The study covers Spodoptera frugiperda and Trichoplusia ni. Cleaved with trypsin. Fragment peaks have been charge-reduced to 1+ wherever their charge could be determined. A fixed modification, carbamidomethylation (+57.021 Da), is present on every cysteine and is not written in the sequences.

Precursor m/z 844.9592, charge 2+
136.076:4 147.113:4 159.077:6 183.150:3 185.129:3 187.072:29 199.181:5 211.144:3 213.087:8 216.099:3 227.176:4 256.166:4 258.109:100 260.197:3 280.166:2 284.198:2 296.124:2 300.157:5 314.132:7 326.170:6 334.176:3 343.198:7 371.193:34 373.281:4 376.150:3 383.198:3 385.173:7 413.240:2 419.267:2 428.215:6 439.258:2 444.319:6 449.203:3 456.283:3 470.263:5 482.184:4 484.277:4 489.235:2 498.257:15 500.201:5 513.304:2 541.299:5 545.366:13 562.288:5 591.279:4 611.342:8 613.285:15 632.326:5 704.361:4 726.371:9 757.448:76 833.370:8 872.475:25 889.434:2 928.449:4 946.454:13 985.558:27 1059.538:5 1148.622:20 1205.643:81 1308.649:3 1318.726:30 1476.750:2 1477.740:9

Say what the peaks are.
147.11 = y1 +K, 260.20 = y2 +I, 373.28 = y3 +L, 444.32 = y4 +A, 545.37 = y5 +T, 757.45 = y7 +PD, 872.48 = y8 +D, 985.56 = y9 +I, 1148.62 = y10 +Y, 1205.64 = y11 +G, 1318.73 = y12 +L, 187.07 = b2 +DA, 258.11 = b3 +A, 371.19 = b4 +L, 484.28 = b5 +L, 541.30 = b6 +G, 704.36 = b7 +Y, 159.08 = a2, 343.20 = a4, 456.28 = a5, 513.30 = a6, 185.13 = int(AL), 199.18 = int(LL-CO), 213.09 = int(DP), 227.18 = int(LL), 256.17 = int(AAL), 284.20 = int(LLG), 326.17 = int(IDP), 334.18 = int(LGY), 385.17 = int(PDTA), 449.20 = int(GYID), 489.24 = int(YIDP), 498.26 = int(PDTAL), 611.34 = int(PDTALI), 136.08 = imm(Y)

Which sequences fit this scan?
DAALLGYIDPDTALIK
Match confidence: 99%
Other possibilities: -